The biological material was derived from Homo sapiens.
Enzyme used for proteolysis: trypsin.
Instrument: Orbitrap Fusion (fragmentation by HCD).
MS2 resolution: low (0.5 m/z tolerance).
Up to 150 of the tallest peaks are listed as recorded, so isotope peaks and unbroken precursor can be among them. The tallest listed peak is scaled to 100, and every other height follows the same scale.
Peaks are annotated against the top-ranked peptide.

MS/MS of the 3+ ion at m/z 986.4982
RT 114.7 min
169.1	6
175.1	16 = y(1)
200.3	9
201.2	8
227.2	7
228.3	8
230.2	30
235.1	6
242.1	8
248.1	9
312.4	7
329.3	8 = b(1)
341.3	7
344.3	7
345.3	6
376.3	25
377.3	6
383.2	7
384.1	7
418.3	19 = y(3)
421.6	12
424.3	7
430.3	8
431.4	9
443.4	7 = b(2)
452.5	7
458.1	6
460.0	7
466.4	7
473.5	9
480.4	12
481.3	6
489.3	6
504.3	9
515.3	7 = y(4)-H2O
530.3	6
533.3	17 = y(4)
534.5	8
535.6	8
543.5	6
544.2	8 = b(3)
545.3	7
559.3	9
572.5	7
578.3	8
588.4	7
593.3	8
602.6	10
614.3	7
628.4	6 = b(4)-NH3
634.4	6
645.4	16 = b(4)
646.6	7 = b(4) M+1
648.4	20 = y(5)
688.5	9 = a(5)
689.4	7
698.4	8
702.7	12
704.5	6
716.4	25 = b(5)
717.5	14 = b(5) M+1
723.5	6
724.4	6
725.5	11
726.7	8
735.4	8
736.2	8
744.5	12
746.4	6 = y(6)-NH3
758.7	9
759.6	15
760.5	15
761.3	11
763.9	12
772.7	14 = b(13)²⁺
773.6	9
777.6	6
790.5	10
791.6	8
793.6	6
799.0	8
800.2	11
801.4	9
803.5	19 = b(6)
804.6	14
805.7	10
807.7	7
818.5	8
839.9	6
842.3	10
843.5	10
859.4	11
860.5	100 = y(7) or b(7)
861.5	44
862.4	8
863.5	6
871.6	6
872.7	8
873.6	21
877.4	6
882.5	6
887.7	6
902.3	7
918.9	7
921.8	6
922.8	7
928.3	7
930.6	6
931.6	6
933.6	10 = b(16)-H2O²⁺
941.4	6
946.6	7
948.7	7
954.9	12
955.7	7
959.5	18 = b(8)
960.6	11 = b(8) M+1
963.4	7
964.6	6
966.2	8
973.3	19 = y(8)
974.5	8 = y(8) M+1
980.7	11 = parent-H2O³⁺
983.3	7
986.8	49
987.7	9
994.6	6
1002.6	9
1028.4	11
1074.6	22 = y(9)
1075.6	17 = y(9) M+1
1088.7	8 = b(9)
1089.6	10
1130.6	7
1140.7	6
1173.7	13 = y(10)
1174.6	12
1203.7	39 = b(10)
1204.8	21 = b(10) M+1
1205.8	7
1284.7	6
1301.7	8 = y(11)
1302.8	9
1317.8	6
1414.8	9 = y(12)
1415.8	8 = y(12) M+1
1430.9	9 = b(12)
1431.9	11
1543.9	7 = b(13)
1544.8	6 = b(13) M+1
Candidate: (tmt)-VNTTASGVEDLNIIQVTIPDDDNER, confident
PTMs: a TMT 6/10/11-plex tag on the N-terminus
Chemical formula: C121[13C]4H206N33[15N]O48
Precursor mass error: -3.4 ppm
Intensity explained: 35%
Backbone bonds with an ion: 19 of 24
Protein: General transcription factor II-I (GTF2I, P78347)
Position in protein: 834-858
Protein's organism: Homo sapiens
Observed mass: 2956.473 Da
Specificity: one end was not made by the enzyme
Order not fixed by the main ion series: G7-V8, L11-N12, I18-D20, N23-E24